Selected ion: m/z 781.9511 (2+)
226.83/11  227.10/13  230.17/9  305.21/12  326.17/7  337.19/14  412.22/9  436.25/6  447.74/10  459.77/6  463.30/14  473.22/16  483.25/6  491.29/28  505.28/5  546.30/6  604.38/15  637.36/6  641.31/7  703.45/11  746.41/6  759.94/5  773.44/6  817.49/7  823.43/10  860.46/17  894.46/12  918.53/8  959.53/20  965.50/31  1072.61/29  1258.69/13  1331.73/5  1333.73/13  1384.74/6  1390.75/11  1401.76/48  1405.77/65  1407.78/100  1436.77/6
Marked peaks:
| m/z | ion |
|---|---|
| 546.30 | y_5 |
| 746.41 | y_7 |
| 860.46 | y_8 |
| 959.53 | y_9 |
| 1072.61 | y_10 |
| 491.29 | b_1 |
| 604.38 | b_2 |
| 703.45 | b_3 |
| 817.49 | b_4 |
| 918.53 | b_5 |
| 463.30 | a_1 |
| 773.44 | precursor-NH3++ |
| 305.21 | intact tag |
Assignment: [TMTpro]-WLVNTVATQAR (very strong, 99%)
Chemical formula: C64[13C]7H116N18[15N]2O19
Monoisotopic mass: 1561.8901 Da
Share of listed intensity explained: 29%
Cleavages seen: 6 of 10
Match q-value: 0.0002
Neutral mass: 1561.888 Da
Residues the ladder does not order: A7-R11

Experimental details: Cleavage enzyme: trypsin. Source instrument: Orbitrap Fusion Lumos.